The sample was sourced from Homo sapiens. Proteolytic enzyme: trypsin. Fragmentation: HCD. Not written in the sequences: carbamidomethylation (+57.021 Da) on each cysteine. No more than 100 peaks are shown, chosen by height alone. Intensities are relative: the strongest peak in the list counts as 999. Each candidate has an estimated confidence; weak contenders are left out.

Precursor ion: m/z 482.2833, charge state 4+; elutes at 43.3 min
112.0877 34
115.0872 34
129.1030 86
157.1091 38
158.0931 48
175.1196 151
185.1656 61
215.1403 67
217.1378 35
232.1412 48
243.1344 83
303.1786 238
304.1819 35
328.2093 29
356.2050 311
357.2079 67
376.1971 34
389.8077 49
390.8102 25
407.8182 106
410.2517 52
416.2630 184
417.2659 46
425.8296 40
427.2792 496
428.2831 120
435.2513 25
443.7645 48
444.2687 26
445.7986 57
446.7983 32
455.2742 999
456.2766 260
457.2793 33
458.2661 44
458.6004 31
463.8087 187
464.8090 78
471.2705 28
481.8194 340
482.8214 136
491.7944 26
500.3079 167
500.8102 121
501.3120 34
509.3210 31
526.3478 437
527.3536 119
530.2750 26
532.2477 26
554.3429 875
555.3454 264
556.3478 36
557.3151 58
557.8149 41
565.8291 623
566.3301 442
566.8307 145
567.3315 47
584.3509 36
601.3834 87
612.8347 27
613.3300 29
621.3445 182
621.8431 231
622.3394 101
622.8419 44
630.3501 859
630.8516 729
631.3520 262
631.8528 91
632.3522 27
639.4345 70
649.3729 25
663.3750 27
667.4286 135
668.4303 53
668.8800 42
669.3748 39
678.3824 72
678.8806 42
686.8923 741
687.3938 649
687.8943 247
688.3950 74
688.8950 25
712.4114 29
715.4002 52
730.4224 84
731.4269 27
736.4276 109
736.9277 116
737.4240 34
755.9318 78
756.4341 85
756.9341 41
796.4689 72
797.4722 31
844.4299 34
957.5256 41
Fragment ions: imm R-NH3 (112.09); y1-H2O (157.11); y1-NH3 (158.09); y1 (175.12); internal-LE-CO (215.14); y2 (232.14); internal-LE (243.13); y3 (303.18); y3+i (304.18); a4 (328.21); b4 (356.21); b4+i (357.21); y4 (416.26); y4+i (417.27); a5 (427.28); a5+i (428.28); y8-NH3²⁺ (435.25); y8²⁺ (443.76); y8²⁺+i (444.27); b5 (455.27); b5+i (456.28); b5+2i (457.28); y12³⁺ (458.27); y12³⁺+i (458.60); internal-REGK (471.27); y9-NH3²⁺ (491.79); y9²⁺ (500.31); y9²⁺+i (500.81); y9²⁺+2i (501.31); a6 (526.35); a6+i (527.35); internal-EMIR (530.28); b6 (554.34); b6+i (555.35); b6+2i (556.35); y10-NH3²⁺ (557.32); y10-NH3²⁺+i (557.81); y10²⁺ (565.83); y10²⁺+i (566.33); y10²⁺+2i (566.83); y10²⁺+3i (567.33); y6-NH3 (584.35); y6 (601.38); y11-H2O²⁺ (621.34); y11-NH3²⁺ (621.84); y11-NH3²⁺+i (622.34); y11-NH3²⁺+2i (622.84); y11²⁺ (630.35); y11²⁺+i (630.85); y11²⁺+2i (631.35); y11²⁺+3i (631.85); a7 (639.43); b12²⁺ (663.38); b7 (667.43); b7+i (668.43); y12-NH3²⁺ (678.38); y12-NH3²⁺+i (678.88); y12²⁺ (686.89); y12²⁺+i (687.39); y12²⁺+2i (687.89); y12²⁺+3i (688.40); y7-H2O (712.41); y7 (730.42); y7+i (731.43); y13²⁺ (736.43); y13²⁺+i (736.93); y13²⁺+2i (737.42); b14²⁺ (755.93); b14²⁺+i (756.43); b14²⁺+2i (756.93); b8 (796.47); b8+i (797.47)
Rank 1: RAAGVVLEMIREGKIAGR
Reliability: 99%
Other candidates: none
Modifications: none; Explained intensity: 88%; Backbone bonds with an ion: 13 of 17